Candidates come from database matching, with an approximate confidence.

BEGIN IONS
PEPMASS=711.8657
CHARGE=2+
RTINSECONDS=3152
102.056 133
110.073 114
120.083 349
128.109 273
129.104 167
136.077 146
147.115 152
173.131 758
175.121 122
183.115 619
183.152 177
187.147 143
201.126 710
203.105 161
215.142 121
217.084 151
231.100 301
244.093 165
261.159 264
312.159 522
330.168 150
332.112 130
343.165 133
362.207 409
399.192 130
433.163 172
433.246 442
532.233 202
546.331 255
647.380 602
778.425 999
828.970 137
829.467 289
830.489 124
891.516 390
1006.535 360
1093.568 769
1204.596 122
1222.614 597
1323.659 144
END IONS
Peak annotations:
778.425  y8
1093.568  y11
173.131  a2
201.126  b2
183.115  b2-18
647.380  y7
1222.614  y12
312.159  b3-18
433.246  y5
362.207  y4
1006.535  y10
231.100  int. TE
261.159  y3
546.331  y6
532.233  b5
433.163  int. TESD
129.104  y1-18
203.105  int. TE-28
147.115  y1
217.084  int. ES
330.168  b3
1323.659  y13
187.147  int. TL-28
102.056  immonium E
399.192  b4-18
332.112  int. ESD
1204.596  y12-18
215.142  int. TL
Top hit: VTESDIMTLATGGK
How sure: 0.90
PTMs: none
Monoisotopic mass: 1421.7072 Da
Error: +6.8 ppm
Matched intensity: 80%
Backbone bonds with an ion: 12 of 13
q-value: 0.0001
Precursor neutral mass: 1421.717 Da
Order not shown by the fragments: none

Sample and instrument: Sample details: material: bacterial cells; medium: meat simulation medium; time: exponential growth phase. Protein cleavage by trypsin. Spectra were recorded on Q Exactive HF-X using HCD fragmentation.